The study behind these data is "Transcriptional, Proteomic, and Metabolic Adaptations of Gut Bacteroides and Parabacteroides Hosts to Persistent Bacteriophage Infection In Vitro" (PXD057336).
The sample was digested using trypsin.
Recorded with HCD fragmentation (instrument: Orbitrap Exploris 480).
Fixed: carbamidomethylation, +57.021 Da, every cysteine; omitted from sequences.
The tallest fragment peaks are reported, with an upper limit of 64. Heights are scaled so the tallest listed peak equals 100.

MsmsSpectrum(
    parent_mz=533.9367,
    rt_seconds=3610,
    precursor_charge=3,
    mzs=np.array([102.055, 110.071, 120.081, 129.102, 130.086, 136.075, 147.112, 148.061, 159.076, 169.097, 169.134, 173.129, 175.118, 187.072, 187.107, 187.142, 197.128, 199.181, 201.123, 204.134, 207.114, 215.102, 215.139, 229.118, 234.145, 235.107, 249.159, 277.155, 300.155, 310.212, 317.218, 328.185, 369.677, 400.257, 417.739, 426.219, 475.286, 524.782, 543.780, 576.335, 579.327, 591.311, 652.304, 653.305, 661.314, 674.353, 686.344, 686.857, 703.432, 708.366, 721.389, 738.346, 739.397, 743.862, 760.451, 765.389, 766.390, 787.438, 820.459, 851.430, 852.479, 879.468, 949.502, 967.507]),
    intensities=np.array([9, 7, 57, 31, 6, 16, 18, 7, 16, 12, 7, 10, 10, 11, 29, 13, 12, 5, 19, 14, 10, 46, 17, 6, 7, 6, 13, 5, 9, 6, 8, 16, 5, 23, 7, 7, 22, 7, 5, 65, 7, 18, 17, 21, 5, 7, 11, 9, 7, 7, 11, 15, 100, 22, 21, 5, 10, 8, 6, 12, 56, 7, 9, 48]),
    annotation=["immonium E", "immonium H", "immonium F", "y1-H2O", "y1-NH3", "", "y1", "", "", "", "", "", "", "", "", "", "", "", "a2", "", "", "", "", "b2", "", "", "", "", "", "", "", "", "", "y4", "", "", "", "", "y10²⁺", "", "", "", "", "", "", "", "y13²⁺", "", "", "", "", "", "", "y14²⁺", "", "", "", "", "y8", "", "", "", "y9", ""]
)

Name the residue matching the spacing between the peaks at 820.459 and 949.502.
The distance between the peaks is 129.043, which fits the residue mass of glutamate (E), 129.043.

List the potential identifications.
  IDGVEHEFSSVPGVK: near certain
Apparently also in the isolation window: VDIYTGTLGK, 2+, precursor 533.79. Ions: y2 204.13 | b2 215.10 | y3 317.22 | b3 328.19 | y5 475.29 | y6 576.34 | y7 739.40 | y8 852.48 | y9 967.51